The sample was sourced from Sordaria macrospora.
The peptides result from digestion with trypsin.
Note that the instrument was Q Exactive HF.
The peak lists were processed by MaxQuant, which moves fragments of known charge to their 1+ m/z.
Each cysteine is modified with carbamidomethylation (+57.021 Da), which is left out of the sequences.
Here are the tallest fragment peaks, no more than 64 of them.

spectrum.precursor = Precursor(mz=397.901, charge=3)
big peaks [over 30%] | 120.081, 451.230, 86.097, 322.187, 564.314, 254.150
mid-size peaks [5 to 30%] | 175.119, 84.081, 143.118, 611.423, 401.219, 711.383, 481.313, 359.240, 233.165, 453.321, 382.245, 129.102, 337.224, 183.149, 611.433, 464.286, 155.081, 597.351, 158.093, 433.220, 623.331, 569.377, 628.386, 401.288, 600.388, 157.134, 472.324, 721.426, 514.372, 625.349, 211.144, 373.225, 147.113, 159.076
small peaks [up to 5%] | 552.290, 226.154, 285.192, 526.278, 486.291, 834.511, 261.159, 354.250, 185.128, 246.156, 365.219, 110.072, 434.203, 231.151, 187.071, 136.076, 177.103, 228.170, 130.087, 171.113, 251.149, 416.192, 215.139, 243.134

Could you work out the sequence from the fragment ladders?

Taking the precursor at m/z 397.901 with its charge of 3+, we get a neutral mass of 1190.681 Da.

We read the y series from the C-terminus, starting from water plus a proton (19.018):
y1 175.119: +156.101 = R
y2 322.187: +147.068 = F
y3 451.230: +129.043 = E
y4 564.314: +113.084 = L/I
y5 711.383: +147.069 = F
Between the last y ion and the whole peptide (MH+): 480.31 = an unresolved gap

We read the b series from the N-terminus, starting from a proton (1.007):
b2 228.170: +227.163 = a gap (could be K + V, in either order)
b4 382.245: +154.075 = a gap (could be G + P, in either order)
b5 481.313: +99.068 = V
b6 628.386: +147.073 = F

The steps fix [227.163 Da][154.075 Da]VFLEFR, where a mass stands for residues that they leave open. Read L as L or I.

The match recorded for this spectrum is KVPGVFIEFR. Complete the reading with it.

Gap 227.163 -> KV (227.163)
Gap 154.075 -> PG (154.074)
Peptide mass: 1190.681 Da (calculated).

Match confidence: high, 99%
Fragment annotation: 175.12 y1; 322.19 y2; 451.23 y3; 564.31 y4; 711.38 y5; 228.17 b2; 382.25 b4; 481.31 b5; 628.39 b6; 158.09 y1-17; 433.22 y3-18; 434.20 y3-17; 211.14 b2-17; 365.22 b4-17; 464.29 b5-17; 354.25 a4; 453.32 a5; 600.39 a6; 155.08 internal-PG; 215.14 internal-IE-28; 233.17 internal-FI-28; 243.13 internal-IE; 254.15 internal-VPG; 261.16 internal-FI; 401.22 internal-PGVF; 84.08 imm. K-17; 86.10 imm. L/I; 120.08 imm. F